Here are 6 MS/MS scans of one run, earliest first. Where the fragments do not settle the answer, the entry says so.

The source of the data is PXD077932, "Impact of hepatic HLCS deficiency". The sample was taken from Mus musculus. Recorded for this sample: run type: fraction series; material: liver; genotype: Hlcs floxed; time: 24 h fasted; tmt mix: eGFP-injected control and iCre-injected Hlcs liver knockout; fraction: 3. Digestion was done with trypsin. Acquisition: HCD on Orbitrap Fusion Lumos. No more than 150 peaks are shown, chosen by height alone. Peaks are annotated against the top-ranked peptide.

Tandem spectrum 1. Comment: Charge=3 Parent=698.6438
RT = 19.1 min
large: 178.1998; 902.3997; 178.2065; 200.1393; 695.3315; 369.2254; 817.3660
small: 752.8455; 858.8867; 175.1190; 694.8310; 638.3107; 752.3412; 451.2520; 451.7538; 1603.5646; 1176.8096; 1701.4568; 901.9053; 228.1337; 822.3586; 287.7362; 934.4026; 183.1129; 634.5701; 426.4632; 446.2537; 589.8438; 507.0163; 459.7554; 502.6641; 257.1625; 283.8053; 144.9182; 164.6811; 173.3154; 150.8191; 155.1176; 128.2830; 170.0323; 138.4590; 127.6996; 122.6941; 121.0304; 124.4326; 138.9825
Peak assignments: none
Top hit: no confident match

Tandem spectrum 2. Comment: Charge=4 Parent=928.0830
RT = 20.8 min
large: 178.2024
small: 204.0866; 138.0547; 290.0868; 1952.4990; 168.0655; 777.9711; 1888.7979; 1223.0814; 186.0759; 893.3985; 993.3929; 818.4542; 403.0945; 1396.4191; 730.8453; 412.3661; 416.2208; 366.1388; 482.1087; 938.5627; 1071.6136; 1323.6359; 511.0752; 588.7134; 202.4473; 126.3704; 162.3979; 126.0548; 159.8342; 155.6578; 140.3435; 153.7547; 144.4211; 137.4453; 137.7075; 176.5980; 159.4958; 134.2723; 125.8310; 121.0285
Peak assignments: none
Top hit: not identified

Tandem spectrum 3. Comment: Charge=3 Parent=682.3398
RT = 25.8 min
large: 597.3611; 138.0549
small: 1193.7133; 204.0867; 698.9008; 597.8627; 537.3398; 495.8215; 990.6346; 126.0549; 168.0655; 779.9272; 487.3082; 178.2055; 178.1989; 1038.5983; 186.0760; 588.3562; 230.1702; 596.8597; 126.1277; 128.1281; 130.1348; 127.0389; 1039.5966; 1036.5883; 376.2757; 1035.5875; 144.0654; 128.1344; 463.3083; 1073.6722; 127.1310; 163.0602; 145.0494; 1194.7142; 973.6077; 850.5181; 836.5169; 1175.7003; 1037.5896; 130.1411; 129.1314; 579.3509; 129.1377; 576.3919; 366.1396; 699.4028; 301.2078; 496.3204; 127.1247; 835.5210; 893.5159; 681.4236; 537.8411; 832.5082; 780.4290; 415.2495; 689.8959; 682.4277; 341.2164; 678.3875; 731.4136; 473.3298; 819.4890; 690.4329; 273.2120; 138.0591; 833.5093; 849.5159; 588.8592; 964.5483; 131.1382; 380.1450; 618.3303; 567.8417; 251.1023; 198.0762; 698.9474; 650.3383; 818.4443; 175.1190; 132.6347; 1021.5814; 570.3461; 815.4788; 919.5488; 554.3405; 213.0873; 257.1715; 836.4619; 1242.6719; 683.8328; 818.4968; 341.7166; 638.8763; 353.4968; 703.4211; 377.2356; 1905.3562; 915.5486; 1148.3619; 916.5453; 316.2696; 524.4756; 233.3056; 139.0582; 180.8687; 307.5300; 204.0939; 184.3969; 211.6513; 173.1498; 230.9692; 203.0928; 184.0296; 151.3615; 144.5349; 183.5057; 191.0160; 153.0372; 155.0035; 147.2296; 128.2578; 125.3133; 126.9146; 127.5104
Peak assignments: none
Top hit: unknown

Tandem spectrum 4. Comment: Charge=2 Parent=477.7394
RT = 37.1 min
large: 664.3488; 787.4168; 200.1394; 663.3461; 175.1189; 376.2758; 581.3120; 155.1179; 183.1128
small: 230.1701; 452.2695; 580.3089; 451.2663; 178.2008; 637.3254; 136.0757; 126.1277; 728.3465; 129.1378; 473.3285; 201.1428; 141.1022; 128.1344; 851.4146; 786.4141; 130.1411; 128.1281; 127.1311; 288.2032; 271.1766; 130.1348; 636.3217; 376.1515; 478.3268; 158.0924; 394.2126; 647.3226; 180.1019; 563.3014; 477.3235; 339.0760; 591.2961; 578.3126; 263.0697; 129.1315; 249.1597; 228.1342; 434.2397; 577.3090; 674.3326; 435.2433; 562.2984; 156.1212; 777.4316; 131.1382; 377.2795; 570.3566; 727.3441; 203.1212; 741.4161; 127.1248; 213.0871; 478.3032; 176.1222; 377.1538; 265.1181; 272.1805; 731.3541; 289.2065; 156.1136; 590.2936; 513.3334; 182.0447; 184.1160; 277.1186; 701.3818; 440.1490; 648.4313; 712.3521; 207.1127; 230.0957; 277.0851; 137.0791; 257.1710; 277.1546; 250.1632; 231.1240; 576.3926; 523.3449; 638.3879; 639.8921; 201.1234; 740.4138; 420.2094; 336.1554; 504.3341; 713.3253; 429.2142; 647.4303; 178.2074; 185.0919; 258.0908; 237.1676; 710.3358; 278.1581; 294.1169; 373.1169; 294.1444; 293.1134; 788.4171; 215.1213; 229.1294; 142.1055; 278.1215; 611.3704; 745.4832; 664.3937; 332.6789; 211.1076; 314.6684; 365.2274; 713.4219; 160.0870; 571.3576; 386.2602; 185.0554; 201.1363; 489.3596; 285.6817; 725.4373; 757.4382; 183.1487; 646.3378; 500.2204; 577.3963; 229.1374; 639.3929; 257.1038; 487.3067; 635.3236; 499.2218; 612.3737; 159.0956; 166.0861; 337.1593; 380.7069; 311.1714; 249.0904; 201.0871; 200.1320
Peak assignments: none
Top hit: unknown

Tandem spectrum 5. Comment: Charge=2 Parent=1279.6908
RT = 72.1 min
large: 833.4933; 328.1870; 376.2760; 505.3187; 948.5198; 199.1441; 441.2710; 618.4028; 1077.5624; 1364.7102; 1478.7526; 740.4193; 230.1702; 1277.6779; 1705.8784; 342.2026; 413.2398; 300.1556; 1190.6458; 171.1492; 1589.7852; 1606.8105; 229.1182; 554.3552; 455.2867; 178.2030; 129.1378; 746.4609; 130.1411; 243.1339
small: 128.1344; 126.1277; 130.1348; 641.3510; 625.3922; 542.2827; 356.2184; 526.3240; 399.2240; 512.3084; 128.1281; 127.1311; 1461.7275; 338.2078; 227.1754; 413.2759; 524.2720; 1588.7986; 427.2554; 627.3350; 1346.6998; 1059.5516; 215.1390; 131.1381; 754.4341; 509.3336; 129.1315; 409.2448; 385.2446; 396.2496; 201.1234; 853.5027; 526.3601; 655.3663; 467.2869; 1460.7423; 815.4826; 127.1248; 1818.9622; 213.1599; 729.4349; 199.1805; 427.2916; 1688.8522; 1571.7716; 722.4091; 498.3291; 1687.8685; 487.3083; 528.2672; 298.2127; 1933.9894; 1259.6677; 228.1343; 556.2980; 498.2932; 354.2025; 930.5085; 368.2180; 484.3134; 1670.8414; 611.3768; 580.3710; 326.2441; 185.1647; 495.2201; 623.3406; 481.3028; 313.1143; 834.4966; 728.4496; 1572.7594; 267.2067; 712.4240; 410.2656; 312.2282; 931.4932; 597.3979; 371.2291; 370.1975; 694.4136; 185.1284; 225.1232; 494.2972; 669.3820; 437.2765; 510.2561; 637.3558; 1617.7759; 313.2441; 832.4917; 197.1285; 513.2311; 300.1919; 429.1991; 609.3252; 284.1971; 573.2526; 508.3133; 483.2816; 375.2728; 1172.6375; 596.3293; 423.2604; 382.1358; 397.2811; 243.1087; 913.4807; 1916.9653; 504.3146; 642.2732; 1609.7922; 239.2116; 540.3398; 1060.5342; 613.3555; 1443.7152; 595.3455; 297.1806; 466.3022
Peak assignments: none
Top hit: unassigned

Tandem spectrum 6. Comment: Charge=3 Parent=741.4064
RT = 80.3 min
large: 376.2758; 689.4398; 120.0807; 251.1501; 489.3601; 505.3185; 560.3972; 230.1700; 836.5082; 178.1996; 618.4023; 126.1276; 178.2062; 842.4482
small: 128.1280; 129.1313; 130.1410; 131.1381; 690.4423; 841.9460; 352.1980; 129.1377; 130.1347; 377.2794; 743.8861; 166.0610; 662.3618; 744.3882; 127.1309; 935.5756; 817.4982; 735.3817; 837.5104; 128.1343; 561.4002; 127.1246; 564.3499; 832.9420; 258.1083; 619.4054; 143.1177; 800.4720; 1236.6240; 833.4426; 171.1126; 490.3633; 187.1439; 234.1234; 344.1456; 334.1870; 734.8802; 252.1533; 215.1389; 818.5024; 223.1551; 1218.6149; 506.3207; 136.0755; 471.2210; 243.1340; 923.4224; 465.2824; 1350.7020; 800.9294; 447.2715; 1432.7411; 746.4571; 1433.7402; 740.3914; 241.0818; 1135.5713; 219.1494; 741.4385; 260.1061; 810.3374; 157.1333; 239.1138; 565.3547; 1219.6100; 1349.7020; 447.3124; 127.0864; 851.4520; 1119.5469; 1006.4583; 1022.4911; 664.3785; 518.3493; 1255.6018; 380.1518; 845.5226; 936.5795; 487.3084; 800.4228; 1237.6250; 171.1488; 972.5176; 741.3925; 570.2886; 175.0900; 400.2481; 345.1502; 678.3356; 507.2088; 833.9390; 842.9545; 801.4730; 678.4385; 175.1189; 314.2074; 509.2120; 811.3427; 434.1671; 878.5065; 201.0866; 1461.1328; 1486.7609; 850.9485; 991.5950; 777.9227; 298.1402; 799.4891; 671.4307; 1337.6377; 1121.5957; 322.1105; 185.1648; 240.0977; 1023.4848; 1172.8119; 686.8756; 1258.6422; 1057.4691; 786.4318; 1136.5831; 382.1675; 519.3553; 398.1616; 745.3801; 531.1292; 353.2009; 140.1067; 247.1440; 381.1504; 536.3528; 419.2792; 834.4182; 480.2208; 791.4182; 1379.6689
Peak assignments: none
Top hit: not identified